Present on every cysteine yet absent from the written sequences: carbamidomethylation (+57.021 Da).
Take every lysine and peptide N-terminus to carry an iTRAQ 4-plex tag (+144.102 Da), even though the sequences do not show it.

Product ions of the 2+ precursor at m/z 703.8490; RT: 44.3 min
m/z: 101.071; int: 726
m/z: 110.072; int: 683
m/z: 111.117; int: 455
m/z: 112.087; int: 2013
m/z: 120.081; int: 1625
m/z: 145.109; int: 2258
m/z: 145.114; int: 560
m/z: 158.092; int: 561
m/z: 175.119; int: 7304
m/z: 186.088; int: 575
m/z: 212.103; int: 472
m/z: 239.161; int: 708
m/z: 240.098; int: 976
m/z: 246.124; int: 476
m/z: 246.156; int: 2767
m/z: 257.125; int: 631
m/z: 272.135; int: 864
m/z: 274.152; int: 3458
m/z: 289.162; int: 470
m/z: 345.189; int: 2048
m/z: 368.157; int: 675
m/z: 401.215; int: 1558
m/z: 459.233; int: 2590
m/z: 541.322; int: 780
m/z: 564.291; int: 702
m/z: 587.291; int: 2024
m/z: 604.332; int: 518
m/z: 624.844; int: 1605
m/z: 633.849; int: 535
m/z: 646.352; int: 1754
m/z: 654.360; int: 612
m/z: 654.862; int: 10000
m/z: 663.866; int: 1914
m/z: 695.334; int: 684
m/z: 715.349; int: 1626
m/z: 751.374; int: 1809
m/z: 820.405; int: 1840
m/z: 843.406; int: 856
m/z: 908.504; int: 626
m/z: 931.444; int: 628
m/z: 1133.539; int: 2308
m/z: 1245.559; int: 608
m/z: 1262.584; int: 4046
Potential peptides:
* EANQQQQFNR (confidence 99%)
Mods: only the fixed ones
Formula: C55[13C]3H91N20[15N]O20
Precursor error: +1.0 ppm
Bond coverage: 8 of 9
Taxon: Mus musculus
Order taken from the database: Q7-F8
Ions assigned: 101.071 [imm. Q], 112.087 [imm. R-NH3], 120.081 [imm. F], 145.109 [cleaved tag], 158.092 [y1-NH3], 175.119 [y1], 186.088 [AN internal], 246.156 [a1], 257.125 [QQ internal], 272.135 [y2-NH3], 274.152 [b1], 289.162 [y2], 345.189 [b2], 459.233 [b3], 564.291 [y4], 587.291 [b4], 695.334 [parent-NH3(2+)], 715.349 [b5], 820.405 [y6], 843.406 [b6], 931.444 [y7-NH3], 1133.539 [y9]

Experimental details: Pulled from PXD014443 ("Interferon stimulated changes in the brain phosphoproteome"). Organism of origin: Mus musculus. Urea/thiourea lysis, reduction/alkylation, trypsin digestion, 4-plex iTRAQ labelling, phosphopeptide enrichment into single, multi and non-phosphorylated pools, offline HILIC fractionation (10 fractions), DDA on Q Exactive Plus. Peptides were produced with trypsin as the protease.